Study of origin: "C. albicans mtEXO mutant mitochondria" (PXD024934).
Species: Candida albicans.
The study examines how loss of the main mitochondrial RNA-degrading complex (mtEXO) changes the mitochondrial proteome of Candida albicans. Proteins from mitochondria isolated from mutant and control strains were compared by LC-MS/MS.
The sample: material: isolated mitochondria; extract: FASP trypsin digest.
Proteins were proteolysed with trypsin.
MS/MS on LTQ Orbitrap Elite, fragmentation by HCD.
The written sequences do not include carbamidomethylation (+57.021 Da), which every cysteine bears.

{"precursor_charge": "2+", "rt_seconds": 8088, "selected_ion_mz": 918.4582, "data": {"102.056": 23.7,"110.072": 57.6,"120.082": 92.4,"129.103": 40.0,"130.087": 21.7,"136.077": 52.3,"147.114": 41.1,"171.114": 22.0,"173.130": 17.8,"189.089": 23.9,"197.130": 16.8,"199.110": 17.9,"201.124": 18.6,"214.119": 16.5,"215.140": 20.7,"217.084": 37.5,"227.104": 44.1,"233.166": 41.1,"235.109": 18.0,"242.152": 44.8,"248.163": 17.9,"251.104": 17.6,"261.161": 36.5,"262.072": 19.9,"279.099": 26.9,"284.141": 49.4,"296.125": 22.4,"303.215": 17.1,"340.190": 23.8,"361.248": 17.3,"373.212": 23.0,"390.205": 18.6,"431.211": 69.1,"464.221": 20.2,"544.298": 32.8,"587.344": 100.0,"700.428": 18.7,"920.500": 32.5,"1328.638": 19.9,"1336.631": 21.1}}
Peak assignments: 296.125 [y2 +NY]; 217.084 [b2 +SE]; 1328.638 [b11]; 279.099 [y2-NH3]; 189.089 [a2]; 102.056 [immonium E]; 136.077 [immonium Y]
Putative IDs:
1. SEEDLLQLRDELVNY (possible, 60%)